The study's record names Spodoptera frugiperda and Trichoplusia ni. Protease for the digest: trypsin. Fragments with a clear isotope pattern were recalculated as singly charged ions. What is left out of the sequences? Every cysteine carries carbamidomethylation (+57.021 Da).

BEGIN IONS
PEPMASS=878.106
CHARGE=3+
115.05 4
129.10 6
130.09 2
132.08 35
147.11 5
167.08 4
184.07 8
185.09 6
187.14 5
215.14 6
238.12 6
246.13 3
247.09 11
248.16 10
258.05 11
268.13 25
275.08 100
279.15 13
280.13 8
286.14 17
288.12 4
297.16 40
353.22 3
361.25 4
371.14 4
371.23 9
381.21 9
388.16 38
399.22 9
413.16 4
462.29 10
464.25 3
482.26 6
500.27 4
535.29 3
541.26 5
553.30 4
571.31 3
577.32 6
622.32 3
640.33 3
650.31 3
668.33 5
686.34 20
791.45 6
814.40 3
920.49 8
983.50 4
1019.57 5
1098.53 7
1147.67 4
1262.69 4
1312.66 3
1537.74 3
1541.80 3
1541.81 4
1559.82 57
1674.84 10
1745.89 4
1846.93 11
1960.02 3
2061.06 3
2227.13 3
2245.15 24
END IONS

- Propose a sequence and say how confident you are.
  {"NCIPSTITADPAEDKVETIDTLTK": 0.99}

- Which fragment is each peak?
  y1-H2O+ 129.10
y1-NH3+ 130.09
y1+ 147.11
int. PS-H2O 167.08
int. PS 185.09
int. TI-CO 187.14
int. TI 215.14
a2+ 247.09
y2+ 248.16
b2-NH3+ 258.05
int. PST-H2O 268.13
b2+ 275.08
int. PST 286.14
int. TAD 288.12
y3+ 361.25
b3-NH3+ 371.14
b3+ 388.16
int. IPST 399.22
y4+ 462.29
int. PSTIT 500.27
int. PAEDK 541.26
int. PSTITA 571.31
y5+ 577.32
int. PAEDKV 640.33
y7+ 791.45
y8+ 920.49
y9+ 1019.57
y11+ 1262.69
y14-H2O+ 1541.81
y14+ 1559.82
y15+ 1674.84
y16+ 1745.89
y17+ 1846.93
y18+ 1960.02
y19+ 2061.06
y21-H2O+ 2227.13
y21+ 2245.15